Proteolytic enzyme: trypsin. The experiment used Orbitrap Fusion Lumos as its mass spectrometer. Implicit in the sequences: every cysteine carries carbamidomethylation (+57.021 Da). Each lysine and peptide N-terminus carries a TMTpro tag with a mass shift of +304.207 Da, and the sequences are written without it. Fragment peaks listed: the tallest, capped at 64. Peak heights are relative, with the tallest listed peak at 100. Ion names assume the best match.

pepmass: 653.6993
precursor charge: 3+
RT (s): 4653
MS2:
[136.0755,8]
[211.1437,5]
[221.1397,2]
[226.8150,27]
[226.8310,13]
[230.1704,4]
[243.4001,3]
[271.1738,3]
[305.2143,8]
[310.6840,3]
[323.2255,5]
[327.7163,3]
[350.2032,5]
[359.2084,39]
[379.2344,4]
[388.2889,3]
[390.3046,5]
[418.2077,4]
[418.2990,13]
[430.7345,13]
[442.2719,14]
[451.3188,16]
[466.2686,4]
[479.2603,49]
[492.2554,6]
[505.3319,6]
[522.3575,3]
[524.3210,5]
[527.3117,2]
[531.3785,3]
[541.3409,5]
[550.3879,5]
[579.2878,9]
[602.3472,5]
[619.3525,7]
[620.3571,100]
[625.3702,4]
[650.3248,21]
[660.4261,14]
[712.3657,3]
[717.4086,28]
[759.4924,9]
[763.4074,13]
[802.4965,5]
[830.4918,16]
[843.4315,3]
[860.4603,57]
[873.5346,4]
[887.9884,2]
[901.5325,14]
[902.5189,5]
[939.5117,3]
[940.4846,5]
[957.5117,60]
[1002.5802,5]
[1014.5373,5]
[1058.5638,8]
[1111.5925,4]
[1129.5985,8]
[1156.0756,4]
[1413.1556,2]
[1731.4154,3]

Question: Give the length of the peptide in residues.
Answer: The peptide has 16 residues.

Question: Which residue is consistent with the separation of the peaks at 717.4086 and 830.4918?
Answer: A residue mass of 113.0841, that of leucine or isoleucine (L/I), matches the observed gap of 113.0832.

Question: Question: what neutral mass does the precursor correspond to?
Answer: That works out to 1958.076 Da: (m/z − 1.00728) × 3.

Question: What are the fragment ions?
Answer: 136.0755 imm. Y; 211.1437 int PL; 305.2143 tag ion; 379.2344 int PPLA; 390.3046 a1; 418.2077 y3-NH3; 418.2990 b1; 430.7345 y8^2+; 466.2686 int PPLAS; 479.2603 y9^2+; 492.2554 y4; 505.3319 b2; 579.2878 y5; 602.3472 b3-H2O; 620.3571 b3; 650.3248 y6; 717.4086 b4; 763.4074 y7; 802.4965 a5; 830.4918 b5; 843.4315 y8-NH3; 860.4603 y8; 873.5346 a6; 901.5325 b6; 939.5117 y9-H2O; 940.4846 y9-NH3; 957.5117 y9; 1002.5802 b7; 1058.5638 y10; 1111.5925 y11-H2O; 1129.5985 y11

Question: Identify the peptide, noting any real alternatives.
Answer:
1. LSDPLATPPLASGPYR (99%)